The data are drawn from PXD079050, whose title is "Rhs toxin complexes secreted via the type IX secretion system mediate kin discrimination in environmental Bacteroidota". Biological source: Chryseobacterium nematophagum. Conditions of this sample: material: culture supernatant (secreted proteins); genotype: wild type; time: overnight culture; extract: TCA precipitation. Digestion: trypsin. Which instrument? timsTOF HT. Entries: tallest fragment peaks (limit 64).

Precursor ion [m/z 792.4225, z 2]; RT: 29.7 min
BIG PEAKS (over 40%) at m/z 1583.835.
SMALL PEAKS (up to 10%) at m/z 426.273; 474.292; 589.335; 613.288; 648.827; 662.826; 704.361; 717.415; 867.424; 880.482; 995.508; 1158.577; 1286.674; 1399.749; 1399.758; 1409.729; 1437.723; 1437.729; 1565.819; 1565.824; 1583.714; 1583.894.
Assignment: SPLKYDYKDDVLK
Reliability: confident, 99%
Next best: nothing close
Modified residues: none
Monoisotopic mass: 1582.8243 Da
Mass error: +3.9 ppm
Explained intensity: 89%
Bonds covered: 11 of 12
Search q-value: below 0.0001
Peak assignments:
ion	m/z
b4	426.273
y4	474.292
b5	589.335
b10(2+)	613.288
b11(2+)	662.826
b6	704.361
y6	717.415
b7	867.424
y7	880.482
b8	995.508
y9	1158.577
y10	1286.674
y11	1399.749
a12	1409.729
b12	1437.723
prec	1583.835